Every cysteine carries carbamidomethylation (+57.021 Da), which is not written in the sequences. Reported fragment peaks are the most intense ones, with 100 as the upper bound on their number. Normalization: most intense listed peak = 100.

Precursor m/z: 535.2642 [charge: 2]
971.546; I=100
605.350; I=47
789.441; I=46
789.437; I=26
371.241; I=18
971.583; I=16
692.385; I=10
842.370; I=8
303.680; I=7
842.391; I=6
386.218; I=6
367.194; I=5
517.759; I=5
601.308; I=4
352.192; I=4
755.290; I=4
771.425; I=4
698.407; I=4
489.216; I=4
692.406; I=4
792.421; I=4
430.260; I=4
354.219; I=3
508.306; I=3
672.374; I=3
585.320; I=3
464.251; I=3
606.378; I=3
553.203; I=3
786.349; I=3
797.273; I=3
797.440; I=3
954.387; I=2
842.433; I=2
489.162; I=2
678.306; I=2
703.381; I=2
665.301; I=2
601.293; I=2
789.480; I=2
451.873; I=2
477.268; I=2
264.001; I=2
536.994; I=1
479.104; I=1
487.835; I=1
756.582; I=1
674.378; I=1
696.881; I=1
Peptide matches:
#1 S[Phospho]LPSPHPVR	confident, 99%
PTMs: phosphorylation on S1
Mass error: +2.0 ppm
Share of listed intensity explained: 33%
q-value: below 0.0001
From protein: Centromere-associated protein E (CENPE, Q02224)
Measured neutral mass: 1068.514 Da
Order not shown by the fragments: S1-L2, P5-H6, P7-R9
Marked peaks: 354.219: y3-NH3; 367.194: b4-H3PO4; 371.241: y3; 386.218: y7-H2O++; 464.251: b5-H3PO4; 601.308: b6-H3PO4; 605.350: y5; 674.378: y6-H2O; 692.385: y6; 771.425: y7-H2O; 789.437: y7; 797.440: b8-H3PO4

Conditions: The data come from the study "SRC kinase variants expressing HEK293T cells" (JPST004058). Taxon: Homo sapiens. The sample: strain: HEK293T; material: cell lysate; extract: TiO2 phosphopeptide enrichment. Digested with trypsin.